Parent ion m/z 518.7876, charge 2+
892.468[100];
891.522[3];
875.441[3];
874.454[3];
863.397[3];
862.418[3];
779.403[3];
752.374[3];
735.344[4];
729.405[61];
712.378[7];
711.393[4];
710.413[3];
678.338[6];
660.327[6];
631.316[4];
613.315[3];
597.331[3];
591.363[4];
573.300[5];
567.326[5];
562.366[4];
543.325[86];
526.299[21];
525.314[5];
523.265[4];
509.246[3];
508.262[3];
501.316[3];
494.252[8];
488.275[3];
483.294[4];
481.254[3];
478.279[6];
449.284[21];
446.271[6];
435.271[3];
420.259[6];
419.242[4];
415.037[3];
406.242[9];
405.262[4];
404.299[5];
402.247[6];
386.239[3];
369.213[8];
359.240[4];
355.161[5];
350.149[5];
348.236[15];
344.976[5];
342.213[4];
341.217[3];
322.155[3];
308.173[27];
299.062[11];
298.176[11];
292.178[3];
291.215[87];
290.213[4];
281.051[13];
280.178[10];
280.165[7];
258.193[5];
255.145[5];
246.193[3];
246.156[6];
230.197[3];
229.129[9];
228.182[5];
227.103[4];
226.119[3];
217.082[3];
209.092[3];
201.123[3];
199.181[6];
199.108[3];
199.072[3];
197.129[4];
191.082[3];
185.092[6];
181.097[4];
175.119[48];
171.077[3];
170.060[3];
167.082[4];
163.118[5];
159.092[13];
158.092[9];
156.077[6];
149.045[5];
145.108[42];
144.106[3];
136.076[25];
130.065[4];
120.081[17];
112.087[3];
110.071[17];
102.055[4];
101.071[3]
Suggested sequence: [+144.1021]-YWPSLAR [99%]
Chemical formula: C47[13C]3H73N12[15N]O11
Bonds covered: 6 of 6
Protein: Nuclear pore complex protein Nup133 (Nup133, Q8R0G9)
Species: Mus musculus
Stretches of unproven order: none
Labelled peaks:
* 543.325 = y5
* 729.405 = y6
* 175.119 = y1
* 145.108 = cleaved tag
* 308.173 = b1
* 136.076 = immonium Y
* 526.299 = y5-NH3
* 159.092 = immonium W
* 298.176 = internal PSL
* 280.178 = a1
* 158.092 = y1-NH3
* 229.129 = y2-NH3
* 369.213 = internal PSLA
* 494.252 = b2
* 712.378 = y6-NH3
* 280.165 = internal PSL-H2O
* 246.156 = y2
* 446.271 = y4
* 678.338 = b4
* 660.327 = b4-H2O
* 573.300 = b3-H2O
* 525.314 = y5-H2O
* 342.213 = y3-NH3
* 359.240 = y3
* 711.393 = y6-H2O
* 112.087 = immonium R-NH3

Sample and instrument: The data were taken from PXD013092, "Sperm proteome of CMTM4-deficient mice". This one is from Mus musculus. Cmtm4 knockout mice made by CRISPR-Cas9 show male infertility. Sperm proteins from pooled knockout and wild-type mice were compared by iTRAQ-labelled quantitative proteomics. Conditions of this sample: material: sperm; itraq mix: Cmtm4 knockout and wild type. The digesting enzyme was trypsin. Which instrument? Q Exactive.